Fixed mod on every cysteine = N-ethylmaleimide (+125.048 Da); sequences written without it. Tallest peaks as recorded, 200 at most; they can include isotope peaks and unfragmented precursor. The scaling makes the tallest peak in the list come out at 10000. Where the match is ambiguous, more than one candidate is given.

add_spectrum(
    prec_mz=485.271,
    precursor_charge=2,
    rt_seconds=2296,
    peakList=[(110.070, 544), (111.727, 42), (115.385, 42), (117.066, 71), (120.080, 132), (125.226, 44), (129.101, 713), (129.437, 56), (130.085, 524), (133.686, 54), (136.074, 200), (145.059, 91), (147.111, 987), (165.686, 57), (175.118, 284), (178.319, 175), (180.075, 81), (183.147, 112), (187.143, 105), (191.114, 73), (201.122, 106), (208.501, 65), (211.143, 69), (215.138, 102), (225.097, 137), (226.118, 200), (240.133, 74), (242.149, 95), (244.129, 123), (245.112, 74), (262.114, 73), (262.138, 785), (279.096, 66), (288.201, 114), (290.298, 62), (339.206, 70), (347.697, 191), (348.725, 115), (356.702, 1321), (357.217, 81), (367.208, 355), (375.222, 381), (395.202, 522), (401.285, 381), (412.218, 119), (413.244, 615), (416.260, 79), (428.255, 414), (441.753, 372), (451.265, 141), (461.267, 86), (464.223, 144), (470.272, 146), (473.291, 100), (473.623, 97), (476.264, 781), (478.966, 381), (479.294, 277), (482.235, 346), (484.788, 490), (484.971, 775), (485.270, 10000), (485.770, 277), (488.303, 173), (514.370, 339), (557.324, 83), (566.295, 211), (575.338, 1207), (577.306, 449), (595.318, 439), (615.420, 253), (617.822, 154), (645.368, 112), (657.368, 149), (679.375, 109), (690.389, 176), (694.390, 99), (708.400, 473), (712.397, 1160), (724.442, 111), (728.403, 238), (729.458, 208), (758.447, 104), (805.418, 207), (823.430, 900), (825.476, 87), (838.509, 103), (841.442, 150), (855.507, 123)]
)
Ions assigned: prec(2+) = 485.270 | y6(2+) = 356.702 | y5 = 575.338 | y6 = 712.397 | y1 = 147.111 | b8 = 823.430 | y2 = 262.138 | prec-18(2+) = 476.264 | y1-18 = 129.101 | y7(2+) = 413.244 | imm H = 110.070 | y1-17 = 130.085 | b4 = 395.202 | b7 = 708.400 | b6-18 = 577.306 | b6 = 595.318 | y3 = 375.222 | y8(2+) = 441.753 | a4 = 367.208 | b5 = 482.235 | prec(2+) M+1 = 485.770 | b8-18 = 805.418 | y6-18(2+) = 347.697 | b7-18 = 690.389 | y4 = 488.303 | b5-18 = 464.223 | int. LHSI = 451.265 | int. HS = 225.097 | y2-18 = 244.129 | b8(2+) = 412.218 | int. SI = 201.122 | y6-18 = 694.390 | b2 = 145.059 | y7 = 825.476 | y5-18 = 557.324 | y3-18 = 357.217 | y2-17 = 245.112 | b3-18 = 240.133 | a2 = 117.066
Candidate: SGLHSILDK [99%]
Mods: none
Molecular formula: C42H72N12O14
Share of listed intensity explained: 76%
Bond coverage: 8 of 8
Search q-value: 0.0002
Observed mass: 968.527 Da
Specificity: one end was not made by the enzyme

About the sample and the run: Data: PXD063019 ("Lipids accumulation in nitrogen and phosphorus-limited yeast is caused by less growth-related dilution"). The study covers Yarrowia lipolytica and Rhodotorula toruloides. The sample: strain: IFO0880; material: cells; method: label-free data-dependent acquisition, Orbitrap Fusion Lumos. Protein digestion was performed with trypsin. Fragmentation type: HCD.